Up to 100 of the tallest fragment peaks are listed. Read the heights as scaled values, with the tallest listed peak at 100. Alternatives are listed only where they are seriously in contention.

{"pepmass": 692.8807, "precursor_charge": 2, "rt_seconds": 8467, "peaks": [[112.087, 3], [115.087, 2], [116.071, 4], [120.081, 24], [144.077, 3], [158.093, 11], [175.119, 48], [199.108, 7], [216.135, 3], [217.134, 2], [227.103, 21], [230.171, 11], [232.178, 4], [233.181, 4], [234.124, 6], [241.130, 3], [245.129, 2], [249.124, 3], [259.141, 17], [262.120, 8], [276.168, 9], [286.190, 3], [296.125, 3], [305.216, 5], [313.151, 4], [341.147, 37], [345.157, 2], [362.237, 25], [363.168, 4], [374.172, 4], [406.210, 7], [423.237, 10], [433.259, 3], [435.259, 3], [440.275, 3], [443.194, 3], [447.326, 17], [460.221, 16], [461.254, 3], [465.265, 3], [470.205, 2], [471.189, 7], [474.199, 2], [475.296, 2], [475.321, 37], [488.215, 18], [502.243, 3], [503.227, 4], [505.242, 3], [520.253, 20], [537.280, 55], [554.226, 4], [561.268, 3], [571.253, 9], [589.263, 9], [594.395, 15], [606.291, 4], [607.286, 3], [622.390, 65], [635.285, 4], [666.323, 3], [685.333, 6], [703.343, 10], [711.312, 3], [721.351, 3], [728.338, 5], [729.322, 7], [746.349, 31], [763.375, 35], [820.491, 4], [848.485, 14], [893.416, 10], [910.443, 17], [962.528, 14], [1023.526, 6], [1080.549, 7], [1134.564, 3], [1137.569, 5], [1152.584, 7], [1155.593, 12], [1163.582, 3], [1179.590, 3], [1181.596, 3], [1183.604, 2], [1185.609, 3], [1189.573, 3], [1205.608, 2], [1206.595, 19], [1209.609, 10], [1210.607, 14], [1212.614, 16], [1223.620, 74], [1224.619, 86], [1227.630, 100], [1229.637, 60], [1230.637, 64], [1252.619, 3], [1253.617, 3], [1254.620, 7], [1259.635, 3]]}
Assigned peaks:
175.119  y1 +R
276.168  y2 +T
423.237  y3 +F
537.280  y4 +N
666.323  y5 +E
763.375  y6 +P
910.443  y7 +F
1023.526  y8 +L
362.237  b1 +(+304.21)-G
475.321  b2 +L
622.390  b3 +F
848.485  b5 +PE
962.528  b6 +N
158.093  y1-17
259.141  y2-17
406.210  y3-17
520.253  y4-17
746.349  y6-17
893.416  y7-17
447.326  a2
594.395  a3
820.491  a5
341.147  int PEN
345.157  int NFT-18
363.168  int NFT
374.172  int FPE
488.215  int FPEN
589.263  int PENFT
112.087  Imm-R-17
120.081  Imm-F
305.216  intact tag
Top hit: (+304.21)-GLFPENFTR (99%)
Mods: a TMTpro tag on the N-terminus
Chemical formula: C58[13C]7H98N14[15N]2O17
Theoretical neutral mass: 1383.7471 Da
Precursor mass error: -0.2 ppm
Explained intensity: 45%
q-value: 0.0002
Residues the ladder does not order: none

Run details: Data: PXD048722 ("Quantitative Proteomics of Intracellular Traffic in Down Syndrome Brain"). The sample was obtained from Mus musculus. Sample details: strain: Ts65Dn x B6C3F1 offspring; material: cerebral cortex synaptic fraction; extract: Triton-insoluble synaptic fraction. The peptides result from digestion with trypsin. Data acquired on Orbitrap Fusion.